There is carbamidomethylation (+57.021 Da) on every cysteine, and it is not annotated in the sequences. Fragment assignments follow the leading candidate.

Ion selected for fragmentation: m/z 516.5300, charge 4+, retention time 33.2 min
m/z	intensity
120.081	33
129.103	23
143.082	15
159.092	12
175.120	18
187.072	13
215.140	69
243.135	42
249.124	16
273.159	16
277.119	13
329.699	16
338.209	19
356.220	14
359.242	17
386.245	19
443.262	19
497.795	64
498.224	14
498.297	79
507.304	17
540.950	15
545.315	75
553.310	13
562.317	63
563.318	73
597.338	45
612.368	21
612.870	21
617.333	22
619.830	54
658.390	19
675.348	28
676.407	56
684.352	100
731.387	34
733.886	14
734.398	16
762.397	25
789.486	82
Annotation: 175.120 y1 +R, 497.795 y8++, 562.317 y9++ +E, 619.830 y10++ +D, 684.352 y11++ +E, 733.886 y12++ +V, 762.397 y13++ +G, 540.950 y14+++ +P, 443.262 b5, 597.338 b7 +PG, 553.310 y9-H2O++, 675.348 y11-H2O++, 498.224 internal PGVED, 498.297 y8++ iso1
First choice: TKAAAPGVEDEPLLRENPR
Estimated probability: 90%
Monoisotopic mass: 2062.0807 Da | Precursor error: +4.9 ppm | Explained intensity: 42% | Source protein: Ribonucleoside-diphosphate reductase subunit M2 (RRM2, P31350) | Protein positions: 60-78 | Species: Homo sapiens | Precursor neutral mass: 2062.091 Da | Order taken from the database: T1-A5, P12-P18

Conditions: The sample originates from Homo sapiens. The peptides result from digestion with trypsin. The experiment used HCD for fragmentation.